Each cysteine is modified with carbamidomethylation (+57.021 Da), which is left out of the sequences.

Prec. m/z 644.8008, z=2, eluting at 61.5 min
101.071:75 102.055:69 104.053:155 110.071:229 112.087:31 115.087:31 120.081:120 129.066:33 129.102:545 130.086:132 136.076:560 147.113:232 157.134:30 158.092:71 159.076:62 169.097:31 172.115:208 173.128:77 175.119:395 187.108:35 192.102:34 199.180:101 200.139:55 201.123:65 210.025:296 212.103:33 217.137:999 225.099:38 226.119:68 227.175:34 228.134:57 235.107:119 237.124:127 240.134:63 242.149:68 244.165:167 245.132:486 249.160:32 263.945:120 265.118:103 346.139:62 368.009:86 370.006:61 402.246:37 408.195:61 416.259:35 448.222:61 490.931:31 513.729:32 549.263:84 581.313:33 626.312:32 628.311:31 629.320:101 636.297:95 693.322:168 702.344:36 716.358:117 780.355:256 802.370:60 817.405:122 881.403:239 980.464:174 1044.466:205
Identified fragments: y1 = 147.113, y2 = 244.165, y4 = 448.222, y6 = 636.297, y7 = 693.322, y8 = 780.355, y9 = 881.403, y10 = 1044.466, b2 = 245.132, b3 = 408.195, y1-18 = 129.102, y1-17 = 130.086, y8-64 = 716.358, y9-64 = 817.405, y10-64 = 980.464, y10-18^2 = 513.729, a2 = 217.137, TG internal = 159.076, YT-28 internal = 237.124, YT internal = 265.118, immonium M = 104.053, immonium Y = 136.076
Rank 1: MLYTSGSTGM[+15.9949]PK (99%)
Modified residues: oxidation on M10
Monoisotopic mass: 1287.5839 Da
Precursor mass error: +2.4 ppm
Source protein: Acetyl-coenzyme A synthetase 2-like, mitochondrial (ACSS1, Q9NUB1)
Precursor neutral mass: 1287.587 Da

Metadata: The sample was obtained from Homo sapiens. The sample: strain: primary erythroid progenitor (CFU-E) cells; material: whole cell lysate; clinical group: healthy donor; treatment: unstimulated, growth factor deprived; method: label-free LC-MS/MS, Q Exactive. Fragmented by HCD.